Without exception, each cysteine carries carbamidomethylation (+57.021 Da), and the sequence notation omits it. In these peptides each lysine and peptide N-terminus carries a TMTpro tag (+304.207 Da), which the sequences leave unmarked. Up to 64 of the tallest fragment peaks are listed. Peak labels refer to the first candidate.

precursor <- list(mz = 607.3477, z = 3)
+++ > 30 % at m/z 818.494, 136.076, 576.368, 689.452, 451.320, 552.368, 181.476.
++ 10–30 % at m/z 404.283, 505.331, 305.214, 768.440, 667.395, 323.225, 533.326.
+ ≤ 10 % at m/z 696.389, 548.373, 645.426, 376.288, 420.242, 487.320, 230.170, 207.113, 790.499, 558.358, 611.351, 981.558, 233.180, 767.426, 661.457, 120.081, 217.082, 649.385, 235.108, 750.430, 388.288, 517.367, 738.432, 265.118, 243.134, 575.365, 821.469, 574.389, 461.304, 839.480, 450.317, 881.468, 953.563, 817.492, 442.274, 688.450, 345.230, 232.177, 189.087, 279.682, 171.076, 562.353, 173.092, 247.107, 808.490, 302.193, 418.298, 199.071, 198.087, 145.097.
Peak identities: immonium Y at 136.076 | int TA-CO at 145.097 | int TA at 173.092 | int TD-CO at 189.087 | int TD-H2O at 199.071 | int YA-CO at 207.113 | int TD at 217.082 | int YA at 235.108 | int LE at 243.134 | cleaved tag at 305.214 | a1+ at 376.288 | b1+ at 404.283 | y5++ at 420.242 | y1+ at 451.320 | b2-H2O+ at 487.320 | b2+ at 505.331 | a3+ at 548.373 | y2+ at 552.368 | b3-H2O+ at 558.358 | b3+ at 576.368 | y3-H2O+ at 649.385 | a4+ at 661.457 | y3+ at 667.395 | b4+ at 689.452 | y4-H2O+ at 750.430 | y4+ at 768.440 | a5+ at 790.499 | b5+ at 818.494 | y5-H2O+ at 821.469 | y5+ at 839.480 | a6+ at 953.563 | b6+ at 981.558
Potential peptides:
#1 VTALEYATDTK (confident, 99%)
Monoisotopic mass: 1819.0224 Da | Precursor mass error: -0.6 ppm | Explained intensity: 77% | Cleavages seen: 10 of 10 | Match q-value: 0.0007 | Precursor neutral mass: 1819.021 Da | Specificity: one end was not made by the enzyme

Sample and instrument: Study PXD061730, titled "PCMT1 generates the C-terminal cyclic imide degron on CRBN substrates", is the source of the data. Species listed for the study: Homo sapiens and Mus musculus. The sample: run type: fraction series; material: hippocampus; tmt channels: wild type and Crbn knockout mice (4 each); fraction: 7. Peptides were produced with trypsin as the protease. Spectra from Orbitrap Eclipse, fragmentation method HCD.